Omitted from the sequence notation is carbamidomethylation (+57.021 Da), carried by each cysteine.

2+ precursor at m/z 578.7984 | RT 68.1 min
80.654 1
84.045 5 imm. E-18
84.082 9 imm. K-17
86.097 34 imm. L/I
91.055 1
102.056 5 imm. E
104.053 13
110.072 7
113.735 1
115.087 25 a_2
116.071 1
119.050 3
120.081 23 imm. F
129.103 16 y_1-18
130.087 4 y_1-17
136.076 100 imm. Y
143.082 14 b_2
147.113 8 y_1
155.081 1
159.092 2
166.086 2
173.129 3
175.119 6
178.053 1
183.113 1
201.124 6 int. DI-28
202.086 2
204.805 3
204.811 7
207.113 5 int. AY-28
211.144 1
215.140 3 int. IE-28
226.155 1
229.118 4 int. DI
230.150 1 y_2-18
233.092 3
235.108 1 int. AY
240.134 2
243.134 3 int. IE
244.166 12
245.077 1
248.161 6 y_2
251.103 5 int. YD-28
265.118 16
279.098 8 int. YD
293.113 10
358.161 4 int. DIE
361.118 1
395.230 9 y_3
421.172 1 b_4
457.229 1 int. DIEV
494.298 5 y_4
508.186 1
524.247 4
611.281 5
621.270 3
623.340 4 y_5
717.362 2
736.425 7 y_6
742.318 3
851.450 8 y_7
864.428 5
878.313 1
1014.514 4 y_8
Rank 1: AAYDIEVFTK [99%]
Chemical formula: C54H81N11O17; Precursor mass error: +0.9 ppm; Matched intensity: 72%; Cleavages seen: 8 of 9; Observed mass: 1155.582 Da; Order taken from the database: none

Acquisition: The protein sample was treated with trypsin for digestion. The spectra were recorded on Q Exactive.